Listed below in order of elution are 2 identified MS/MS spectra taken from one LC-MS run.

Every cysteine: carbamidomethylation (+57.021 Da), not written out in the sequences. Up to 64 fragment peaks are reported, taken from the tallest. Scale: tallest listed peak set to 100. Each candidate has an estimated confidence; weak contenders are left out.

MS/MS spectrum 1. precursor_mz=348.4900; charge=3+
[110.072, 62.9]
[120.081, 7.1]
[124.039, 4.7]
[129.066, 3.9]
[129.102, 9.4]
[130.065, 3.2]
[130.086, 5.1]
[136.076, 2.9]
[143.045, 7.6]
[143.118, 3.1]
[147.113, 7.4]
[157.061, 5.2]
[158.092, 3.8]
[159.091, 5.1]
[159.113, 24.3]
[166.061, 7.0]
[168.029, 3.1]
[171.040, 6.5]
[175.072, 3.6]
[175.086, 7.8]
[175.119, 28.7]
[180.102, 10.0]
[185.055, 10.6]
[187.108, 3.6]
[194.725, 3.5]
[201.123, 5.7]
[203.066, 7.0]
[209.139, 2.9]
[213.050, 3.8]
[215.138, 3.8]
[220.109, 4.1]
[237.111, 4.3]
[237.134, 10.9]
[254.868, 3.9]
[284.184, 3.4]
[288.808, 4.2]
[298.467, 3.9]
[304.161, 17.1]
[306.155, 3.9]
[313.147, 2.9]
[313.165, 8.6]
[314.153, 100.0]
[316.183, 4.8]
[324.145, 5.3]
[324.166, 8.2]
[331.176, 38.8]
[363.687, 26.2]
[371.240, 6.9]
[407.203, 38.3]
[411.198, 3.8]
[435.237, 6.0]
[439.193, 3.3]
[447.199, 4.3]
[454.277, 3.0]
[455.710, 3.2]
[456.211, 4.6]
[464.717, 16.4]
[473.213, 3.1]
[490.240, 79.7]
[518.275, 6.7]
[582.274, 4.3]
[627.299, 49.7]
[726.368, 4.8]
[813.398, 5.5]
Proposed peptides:
1) DN(deam)SVHWER (0.99)
Formula: C44H62N14O16; Intensity explained: 69%; Observed mass: 1042.448 Da
Fragment annotation: {"175.119": "y1", "304.161": "y2", "490.240": "y3", "627.299": "y4", "314.153": "y4^2", "726.368": "y5", "363.687": "y5^2", "813.398": "y6", "407.203": "y6^2", "464.717": "y7^2", "158.092": "y1-NH3", "473.213": "y3-NH3", "237.111": "y3-NH3^2", "455.710": "y7-H2O^2", "213.050": "b2-H2O", "203.066": "a2", "159.113": "internal SV-CO", "187.108": "internal SV", "209.139": "internal VH-CO", "237.134": "internal VH", "306.155": "internal SVH-H2O", "324.145": "internal HW", "324.166": "internal SVH", "439.193": "internal N(deam)SVH", "110.072": "imm(H)", "159.091": "imm(W)"}

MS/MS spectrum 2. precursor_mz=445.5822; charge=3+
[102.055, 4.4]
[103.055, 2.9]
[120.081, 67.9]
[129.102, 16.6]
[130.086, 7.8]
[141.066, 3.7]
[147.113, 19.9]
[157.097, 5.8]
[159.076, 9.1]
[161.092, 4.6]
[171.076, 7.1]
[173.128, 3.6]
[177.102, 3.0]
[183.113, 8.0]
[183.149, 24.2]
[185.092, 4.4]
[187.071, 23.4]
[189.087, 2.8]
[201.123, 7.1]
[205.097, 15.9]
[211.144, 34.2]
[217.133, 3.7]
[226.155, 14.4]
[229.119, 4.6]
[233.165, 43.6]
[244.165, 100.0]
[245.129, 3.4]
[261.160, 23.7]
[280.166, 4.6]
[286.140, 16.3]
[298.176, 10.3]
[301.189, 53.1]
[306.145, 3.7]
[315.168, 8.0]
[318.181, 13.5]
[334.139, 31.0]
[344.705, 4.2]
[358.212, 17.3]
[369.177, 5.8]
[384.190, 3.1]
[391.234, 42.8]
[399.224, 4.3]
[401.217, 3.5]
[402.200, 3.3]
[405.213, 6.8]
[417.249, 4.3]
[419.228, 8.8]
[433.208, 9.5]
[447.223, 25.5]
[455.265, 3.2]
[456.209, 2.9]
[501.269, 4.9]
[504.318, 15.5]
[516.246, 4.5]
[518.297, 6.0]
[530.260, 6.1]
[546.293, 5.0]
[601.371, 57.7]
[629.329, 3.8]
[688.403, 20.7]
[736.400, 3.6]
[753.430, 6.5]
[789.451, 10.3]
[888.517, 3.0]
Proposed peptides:
1) LFGEVTSPLFPK (0.99)
Formula: C65H99N13O17; Intensity explained: 92%; Observed mass: 1333.725 Da
Fragment annotation: {"147.113": "y1", "244.165": "y2", "391.234": "y3", "504.318": "y4", "601.371": "y5", "301.189": "y5^2", "688.403": "y6", "344.705": "y6^2", "789.451": "y7", "888.517": "y8", "261.160": "b2", "318.181": "b3", "447.223": "b4", "546.293": "b5", "129.102": "y1-H2O", "130.086": "y1-NH3", "226.155": "y2-H2O", "629.329": "b6-H2O", "233.165": "a2", "419.228": "a4", "518.297": "a5", "157.097": "internal SP-CO", "159.076": "internal GE-CO", "161.092": "internal TS-CO", "171.076": "internal TS-H2O", "173.128": "internal VT-CO", "177.102": "internal FG-CO", "183.113": "internal VT-H2O", "183.149": "internal PL-CO", "185.092": "internal SP", "187.071": "internal GE", "189.087": "internal TS", "201.123": "internal VT", "205.097": "internal FG", "211.144": "internal PL", "217.133": "internal FP-CO", "229.119": "internal EV", "245.129": "internal FP", "280.166": "internal SPL-H2O", "286.140": "internal GEV", "298.176": "internal SPL", "334.139": "internal FGE", "358.212": "internal PLF", "399.224": "internal TSPL", "433.208": "internal FGEV", "455.265": "internal PLFP", "102.055": "imm(E)", "120.081": "imm(F)"}

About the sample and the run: The analysed material came from Homo sapiens. Recorded for this sample: extract: depleted plasma, basic reversed-phase peptide fraction; fraction: 1. Proteins were digested with trypsin. Ion dissociation was performed by HCD.